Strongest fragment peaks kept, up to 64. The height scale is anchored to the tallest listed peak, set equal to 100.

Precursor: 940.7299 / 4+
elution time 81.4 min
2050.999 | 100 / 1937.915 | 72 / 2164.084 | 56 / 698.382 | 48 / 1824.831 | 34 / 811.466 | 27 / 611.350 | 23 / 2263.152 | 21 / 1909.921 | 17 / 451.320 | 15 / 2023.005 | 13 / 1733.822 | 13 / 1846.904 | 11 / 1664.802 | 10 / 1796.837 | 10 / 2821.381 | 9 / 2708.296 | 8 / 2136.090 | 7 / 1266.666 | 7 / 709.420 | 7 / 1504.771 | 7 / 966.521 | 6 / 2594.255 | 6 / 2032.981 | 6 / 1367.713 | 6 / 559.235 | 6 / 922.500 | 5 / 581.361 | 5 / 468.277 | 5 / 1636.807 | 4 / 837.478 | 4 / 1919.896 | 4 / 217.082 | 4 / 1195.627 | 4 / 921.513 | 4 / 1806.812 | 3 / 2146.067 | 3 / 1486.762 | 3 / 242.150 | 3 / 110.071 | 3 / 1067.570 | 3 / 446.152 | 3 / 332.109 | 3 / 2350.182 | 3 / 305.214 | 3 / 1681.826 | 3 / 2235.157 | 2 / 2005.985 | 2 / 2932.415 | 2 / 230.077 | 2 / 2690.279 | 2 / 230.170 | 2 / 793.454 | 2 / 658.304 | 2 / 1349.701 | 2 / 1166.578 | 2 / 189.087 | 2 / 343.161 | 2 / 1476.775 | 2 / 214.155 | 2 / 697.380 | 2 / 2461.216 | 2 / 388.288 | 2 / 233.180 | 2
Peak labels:
451.320,y1 +K[+304.2071]
611.350,y2 +C[+57.0215]
698.382,y3 +S
811.466,y4 +L
468.277,b1 +[+304.2071]-Y
581.361,b2 +L
709.420,b3 +Q
837.478,b4 +Q
966.521,b5 +E
1067.570,b6 +T
1195.627,b7 +Q
1266.666,b8 +A
1367.713,b9 +T
1504.771,b10 +H
1664.802,b11 +C[+57.0215]
1824.831,b12 +C[+57.0215]
1937.915,b13 +L
2050.999,b14 +L
2164.084,b15 +L
2263.152,b16 +V
2350.182,b17 +S
2594.255,b19 +ED
2708.296,b20 +N
2821.381,b21 +L
793.454,y4-H2O
921.513,y5-H2O
922.500,y5-NH3
1349.701,b9-H2O
1486.762,b10-H2O
1806.812,b12-H2O
1919.896,b13-H2O
2032.981,b14-H2O
2146.067,b15-H2O
2461.216,b18-H2O
2690.279,b20-H2O
2932.415,b22-NH3
1476.775,a10
1636.807,a11
1796.837,a12
1909.921,a13
2023.005,a14
2136.090,a15
2235.157,a16
189.087,internal SE-CO
214.155,internal LQ-CO
217.082,internal SE
230.077,internal DN
242.150,internal LQ
332.109,internal SED
343.161,internal DNL
446.152,internal SEDN
110.071,H immonium
305.214,cleaved tag
Possible sequences:
1. [+304.2071]-YLQQETQATHC[+57.0215]C[+57.0215]LLLVSEDNLQLSC[+57.0215]K[+304.2071]: very high, 99%
Mods: a TMTpro tag on the N-terminus, carbamidomethylation on C11, carbamidomethylation on C12, carbamidomethylation on C25 and a TMTpro tag on K26; Precursor error: -0.6 ppm; Share of listed intensity explained: 93%; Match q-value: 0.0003; Protein match: cGMP-dependent 3',5'-cyclic phosphodiesterase (Pde2a, Q01062); Residues: 239-264; Measured neutral mass: 3758.890 Da; Stretches of unproven order: E18-D19

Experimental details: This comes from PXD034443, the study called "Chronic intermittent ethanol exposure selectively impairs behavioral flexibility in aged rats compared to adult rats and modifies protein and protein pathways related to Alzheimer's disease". Sample: Rattus norvegicus. Sample conditions: material: hippocampus; time: aged (70 weeks old at start); tmt mix: ethanol gavage and water gavage rats; fraction: 2. Proteolytic enzyme: trypsin. The instrument in this experiment was Q Exactive HF.